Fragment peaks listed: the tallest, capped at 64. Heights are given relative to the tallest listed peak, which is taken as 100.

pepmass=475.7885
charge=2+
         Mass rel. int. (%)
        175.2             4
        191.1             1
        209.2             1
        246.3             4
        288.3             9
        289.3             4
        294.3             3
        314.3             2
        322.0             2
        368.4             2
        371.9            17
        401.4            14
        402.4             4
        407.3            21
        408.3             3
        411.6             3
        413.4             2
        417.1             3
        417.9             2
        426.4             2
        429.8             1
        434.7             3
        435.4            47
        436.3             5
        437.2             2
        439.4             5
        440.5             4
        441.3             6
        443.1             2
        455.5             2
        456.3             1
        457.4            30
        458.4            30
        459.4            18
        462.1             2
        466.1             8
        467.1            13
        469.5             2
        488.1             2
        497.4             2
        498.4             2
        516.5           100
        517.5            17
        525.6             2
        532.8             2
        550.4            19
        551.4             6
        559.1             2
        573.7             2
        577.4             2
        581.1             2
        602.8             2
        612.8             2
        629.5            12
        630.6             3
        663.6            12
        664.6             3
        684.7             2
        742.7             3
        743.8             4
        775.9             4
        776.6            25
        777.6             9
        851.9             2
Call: [-17.0265]-QPLIDLLR (confidence 99%)
Chemical formula: C44H75N11O12
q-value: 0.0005
Neutral mass: 949.562 Da
Interpreted peaks:
516.5 → y4
435.4 → b4
776.6 → b7
550.4 → b5
371.9 → y6++
517.5 → y4 13C
401.4 → y3
467.1 → precursor-H2O++
629.5 → y5
663.6 → b6
777.6 → b7 13C
288.3 → y2
551.4 → b5 13C
436.3 → b4 13C
402.4 → y3 13C
175.2 → y1
742.7 → y6
664.6 → b6 13C
630.6 → y5 13C
294.3 → a3

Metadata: In terms of species, the sample is from Selaginella moellendorffii. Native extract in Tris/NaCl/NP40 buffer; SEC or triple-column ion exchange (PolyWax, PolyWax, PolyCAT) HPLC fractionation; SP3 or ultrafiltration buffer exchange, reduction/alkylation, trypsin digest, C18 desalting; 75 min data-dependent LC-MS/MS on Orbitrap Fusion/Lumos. Experimental condition: run type: fraction series; material: green tissue; extract: native protein extract, size exclusion chromatography; fraction: SEC fraction 23. Digestion was done with trypsin. Instrument of acquisition: Orbitrap Fusion Lumos. Fragment m/z values are accurate only to about 0.5.